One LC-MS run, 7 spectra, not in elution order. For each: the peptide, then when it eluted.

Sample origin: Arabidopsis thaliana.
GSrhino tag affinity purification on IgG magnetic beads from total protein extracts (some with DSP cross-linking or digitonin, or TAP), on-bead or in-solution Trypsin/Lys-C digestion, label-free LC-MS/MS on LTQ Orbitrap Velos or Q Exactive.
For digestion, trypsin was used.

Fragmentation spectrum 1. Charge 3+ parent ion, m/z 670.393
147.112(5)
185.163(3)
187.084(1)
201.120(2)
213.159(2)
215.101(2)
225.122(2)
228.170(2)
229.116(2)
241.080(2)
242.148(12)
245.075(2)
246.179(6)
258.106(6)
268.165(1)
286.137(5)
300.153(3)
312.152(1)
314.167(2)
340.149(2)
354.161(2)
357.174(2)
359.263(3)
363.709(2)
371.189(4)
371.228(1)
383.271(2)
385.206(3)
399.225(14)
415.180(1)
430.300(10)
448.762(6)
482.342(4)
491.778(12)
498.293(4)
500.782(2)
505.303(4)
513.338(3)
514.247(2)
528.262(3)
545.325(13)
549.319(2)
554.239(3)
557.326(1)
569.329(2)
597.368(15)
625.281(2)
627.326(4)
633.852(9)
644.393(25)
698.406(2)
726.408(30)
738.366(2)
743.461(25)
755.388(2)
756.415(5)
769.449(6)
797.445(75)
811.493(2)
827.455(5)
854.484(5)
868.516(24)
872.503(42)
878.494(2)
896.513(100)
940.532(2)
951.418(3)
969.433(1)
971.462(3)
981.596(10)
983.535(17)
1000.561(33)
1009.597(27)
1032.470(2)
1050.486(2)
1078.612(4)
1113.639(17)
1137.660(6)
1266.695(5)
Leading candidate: RLLVDEAVLQEVVDALVK
Match probability: 0.99
Also possible: -
Ions assigned:
147.11 y1+
185.16 internal LV-CO
201.12 internal EV-CO
213.16 internal LV
215.10 internal VD
228.17 y2-H2O+
229.12 internal EV
242.15 internal LQ
245.08 internal DE
246.18 y2+
258.11 internal QE
286.14 internal VDA
300.15 internal EAV
314.17 internal VVD
357.17 internal QEV
359.26 y3+
363.71 b6++
371.19 internal LQE
383.27 b3+
385.21 internal VVDA
399.23 b7++
415.18 internal VDEA
430.30 y4+
448.76 b8++
482.34 b4+
491.78 y9-H2O++
500.78 y9++
505.30 b9++
545.33 y5+
557.33 y10++
569.33 b10++
597.37 b5+
633.85 b11++
644.39 y6+
726.41 b6+
743.46 y7+
769.45 a7+
797.45 b7+
854.48 y8-H2O+
868.52 a8+
872.50 y8+
896.51 b8+
981.60 a9+
983.54 y9-NH3+
1000.56 y9+
1009.60 b9+
1113.64 y10+
1137.66 b10+
1266.70 b11+
RT: 37.3 min

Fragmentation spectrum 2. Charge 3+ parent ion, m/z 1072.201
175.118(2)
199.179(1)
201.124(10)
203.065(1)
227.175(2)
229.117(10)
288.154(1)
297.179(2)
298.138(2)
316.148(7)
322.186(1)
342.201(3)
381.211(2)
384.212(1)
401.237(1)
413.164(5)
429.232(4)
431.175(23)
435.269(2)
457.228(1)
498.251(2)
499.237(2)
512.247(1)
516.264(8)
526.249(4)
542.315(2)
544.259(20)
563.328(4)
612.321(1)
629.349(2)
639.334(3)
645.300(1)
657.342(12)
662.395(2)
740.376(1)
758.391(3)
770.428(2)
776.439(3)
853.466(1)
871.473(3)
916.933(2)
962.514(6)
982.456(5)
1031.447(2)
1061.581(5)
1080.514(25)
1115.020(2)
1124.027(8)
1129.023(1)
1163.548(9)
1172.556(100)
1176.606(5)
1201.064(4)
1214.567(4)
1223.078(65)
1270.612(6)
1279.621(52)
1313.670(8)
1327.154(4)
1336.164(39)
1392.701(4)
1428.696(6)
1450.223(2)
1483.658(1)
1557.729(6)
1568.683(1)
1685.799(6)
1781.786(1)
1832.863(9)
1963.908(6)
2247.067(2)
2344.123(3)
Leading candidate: DLSDIIITPSPVMFQEDHDVWNVQLFR
Match probability: 0.99
Also possible: -
Ions assigned:
175.12 y1+
199.18 internal II-CO
201.12 a2+
203.07 internal SD
227.18 internal II
229.12 b2+
288.15 a3+
298.14 b3-H2O+
316.15 b3+
322.19 y2+
342.20 internal DII
381.21 internal PSPV
413.16 b4-H2O+
429.23 internal LSDI
431.18 b4+
435.27 y3+
516.26 a5+
526.25 b5-H2O+
544.26 b5+
563.33 y4+
629.35 a6+
639.33 b6-H2O+
657.34 b6+
662.40 y5+
770.43 b7+
776.44 y6+
853.47 b8-H2O+
871.47 b8+
916.93 y14++
962.51 y7+
982.46 y15++
1061.58 y8+
1080.51 y17++
1115.02 y18-H2O++
1124.03 y18++
1163.55 y19-H2O++
1172.56 y19++
1176.61 y9+
1214.57 y20-NH3++
1223.08 y20++
1270.61 y21-H2O++
1279.62 y21++
1313.67 y10+
1327.15 y22-H2O++
1336.16 y22++
1392.70 y23++
1428.70 y11+
1450.22 y24++
1557.73 y12+
1685.80 y13+
1832.86 y14+
1963.91 y15+
2247.07 y18+
2344.12 y19+
RT: 36.6 min

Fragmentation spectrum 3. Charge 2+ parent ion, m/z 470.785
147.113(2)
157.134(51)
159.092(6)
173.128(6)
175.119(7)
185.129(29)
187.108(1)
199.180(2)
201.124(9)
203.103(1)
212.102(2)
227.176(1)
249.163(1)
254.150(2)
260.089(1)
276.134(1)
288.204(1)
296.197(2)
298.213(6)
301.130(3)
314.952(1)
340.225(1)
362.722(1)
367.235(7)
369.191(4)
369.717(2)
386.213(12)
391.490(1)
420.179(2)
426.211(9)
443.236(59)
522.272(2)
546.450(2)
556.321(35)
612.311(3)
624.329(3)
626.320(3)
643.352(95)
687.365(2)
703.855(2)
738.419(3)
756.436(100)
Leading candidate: AILSLGPNR
Match probability: 0.99
Also possible: -
Ions assigned:
157.13 a2+
173.13 internal LS-CO
175.12 y1+
185.13 b2+
199.18 internal IL-CO
201.12 internal LS
212.10 internal PN
227.18 internal IL
298.21 b3+
367.24 b4-H2O+
369.19 y3-NH3+
369.72 y7-H2O++
386.21 y3+
426.21 y4-NH3+
443.24 y4+
556.32 y5+
626.32 y6-NH3+
643.35 y6+
738.42 y7-H2O+
756.44 y7+
RT: 28.5 min

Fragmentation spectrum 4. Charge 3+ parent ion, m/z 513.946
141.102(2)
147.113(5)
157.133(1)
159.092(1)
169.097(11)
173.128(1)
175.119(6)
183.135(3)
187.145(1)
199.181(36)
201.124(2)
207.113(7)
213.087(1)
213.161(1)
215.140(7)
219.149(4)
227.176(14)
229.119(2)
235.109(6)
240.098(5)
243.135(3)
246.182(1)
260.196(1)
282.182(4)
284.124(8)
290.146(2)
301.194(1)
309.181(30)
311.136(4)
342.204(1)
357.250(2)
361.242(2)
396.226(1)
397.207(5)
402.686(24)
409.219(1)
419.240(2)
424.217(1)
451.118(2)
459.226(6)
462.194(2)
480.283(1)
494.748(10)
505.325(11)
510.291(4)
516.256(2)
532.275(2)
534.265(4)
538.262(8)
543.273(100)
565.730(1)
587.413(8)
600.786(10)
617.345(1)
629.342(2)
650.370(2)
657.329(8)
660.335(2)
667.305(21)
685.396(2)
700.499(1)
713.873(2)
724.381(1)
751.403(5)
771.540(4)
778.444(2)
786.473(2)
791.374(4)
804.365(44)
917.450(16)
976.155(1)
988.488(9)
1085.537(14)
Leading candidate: LLLDPAIHEEFSR
Match probability: 0.99
Also possible: -
Ions assigned:
141.10 internal PA-CO
169.10 internal PA
175.12 y1+
199.18 a2+
201.12 internal LD-CO
207.11 internal FS-CO
213.09 internal DP
227.18 b2+
229.12 internal LD
235.11 internal FS
282.18 internal PAI
284.12 internal DPA
342.20 internal LLD
397.21 internal LDPA
402.69 y6++
409.22 y3+
419.24 internal PAIH
459.23 y7++
494.75 y8++
534.27 y9-H2O++
538.26 y4+
543.27 y9++
600.79 y10++
657.33 y11++
667.31 y5+
713.87 y12++
804.37 y6+
917.45 y7+
988.49 y8+
1085.54 y9+
RT: 31.1 min

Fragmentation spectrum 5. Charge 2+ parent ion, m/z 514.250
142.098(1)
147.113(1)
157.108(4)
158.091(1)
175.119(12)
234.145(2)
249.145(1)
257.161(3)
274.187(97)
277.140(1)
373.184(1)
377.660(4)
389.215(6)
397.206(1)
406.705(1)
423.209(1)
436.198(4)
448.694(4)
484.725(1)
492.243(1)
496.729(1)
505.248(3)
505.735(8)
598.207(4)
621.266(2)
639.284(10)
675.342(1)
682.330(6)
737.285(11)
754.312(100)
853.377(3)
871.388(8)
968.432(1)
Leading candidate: RHETDDVR
Match probability: 0.99
Also possible: -
Ions assigned:
157.11 y1-H2O+
158.09 y1-NH3+
175.12 y1+
257.16 y2-NH3+
274.19 y2+
277.14 b2-NH3+
377.66 b6++
389.22 y3+
423.21 b3+
436.20 y7++
505.25 p-H2O++
505.74 p-NH3++
639.28 b5+
737.29 b6-NH3+
754.31 b6+
853.38 b7+
871.39 y7+
RT: 18.3 min

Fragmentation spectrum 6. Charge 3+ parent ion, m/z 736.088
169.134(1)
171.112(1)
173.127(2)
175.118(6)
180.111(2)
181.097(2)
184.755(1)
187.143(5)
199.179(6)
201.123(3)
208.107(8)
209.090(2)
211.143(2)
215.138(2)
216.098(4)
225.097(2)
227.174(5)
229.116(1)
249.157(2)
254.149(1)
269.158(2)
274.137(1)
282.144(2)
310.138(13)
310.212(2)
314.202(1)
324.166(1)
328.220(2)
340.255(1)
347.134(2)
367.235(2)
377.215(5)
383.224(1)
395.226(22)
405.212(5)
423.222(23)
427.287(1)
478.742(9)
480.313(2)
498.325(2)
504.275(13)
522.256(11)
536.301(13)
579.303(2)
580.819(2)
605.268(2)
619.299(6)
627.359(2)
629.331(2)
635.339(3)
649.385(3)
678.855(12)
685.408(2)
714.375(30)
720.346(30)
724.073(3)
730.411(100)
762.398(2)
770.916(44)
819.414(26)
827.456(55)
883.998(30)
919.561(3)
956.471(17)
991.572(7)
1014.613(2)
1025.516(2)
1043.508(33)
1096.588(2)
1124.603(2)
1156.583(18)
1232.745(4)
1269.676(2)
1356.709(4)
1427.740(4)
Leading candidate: QPTLLLLASLLSHVTDSLER
Match probability: 0.99
Also possible: -
Ions assigned:
173.13 internal SL-CO
175.12 y1+
187.14 internal TL-CO
199.18 internal LL-CO
201.12 internal SL
208.11 b2-H2O+
209.09 b2-NH3+
215.14 internal TL
225.10 internal SH
227.17 internal LL
310.14 b3-NH3+
310.21 internal TLL-H2O
324.17 internal SHV
328.22 internal TLL
340.26 internal LLL
423.22 b4-NH3+
478.74 y8++
504.28 y4+
522.26 y9++
536.30 b5-NH3+
619.30 y5+
627.36 y17+++
635.34 y11++
649.39 b6-NH3+
678.86 y12++
685.41 b13-H2O++
714.38 y13++
720.35 y6+
730.41 p-NH3+++
762.40 y14-NH3++
770.92 y14++
819.41 y7+
827.46 y15++
884.00 y16++
919.56 b9-H2O+
956.47 y8+
1043.51 y9+
1156.58 y10+
1232.75 b12-H2O+
1269.68 y11+
1356.71 y12+
1427.74 y13+
RT: 38.4 min

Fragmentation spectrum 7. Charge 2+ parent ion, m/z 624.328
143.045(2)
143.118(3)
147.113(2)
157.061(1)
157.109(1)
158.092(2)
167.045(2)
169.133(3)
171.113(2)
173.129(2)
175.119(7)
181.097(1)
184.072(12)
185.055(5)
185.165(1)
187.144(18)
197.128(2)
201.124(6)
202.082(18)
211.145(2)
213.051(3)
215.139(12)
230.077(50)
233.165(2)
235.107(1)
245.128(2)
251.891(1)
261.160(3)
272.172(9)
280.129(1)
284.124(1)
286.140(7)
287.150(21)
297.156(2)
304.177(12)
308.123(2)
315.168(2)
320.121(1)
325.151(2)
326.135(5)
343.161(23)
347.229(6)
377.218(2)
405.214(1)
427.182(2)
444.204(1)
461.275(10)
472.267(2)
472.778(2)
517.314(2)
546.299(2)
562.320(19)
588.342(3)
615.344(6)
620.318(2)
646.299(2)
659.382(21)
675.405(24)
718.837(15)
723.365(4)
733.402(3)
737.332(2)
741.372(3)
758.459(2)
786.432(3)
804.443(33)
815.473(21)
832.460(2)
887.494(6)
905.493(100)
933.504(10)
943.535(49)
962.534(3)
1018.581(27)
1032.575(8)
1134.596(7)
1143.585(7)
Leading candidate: NDITELTNSLK
Match probability: 0.99
Also possible: -
Ions assigned:
147.11 y1+
173.13 internal SL-CO
187.14 internal IT-CO
197.13 internal IT-H2O
201.12 internal SL
202.08 a2+
213.05 b2-NH3+
215.14 internal IT
230.08 b2+
315.17 a3+
325.15 b3-H2O+
326.14 b3-NH3+
343.16 b3+
347.23 y3+
427.18 b4-NH3+
444.20 b4+
461.28 y4+
562.32 y5+
675.41 y6+
786.43 y7-H2O+
804.44 y7+
887.49 y8-H2O+
905.49 y8+
1018.58 y9+
RT: 30.9 min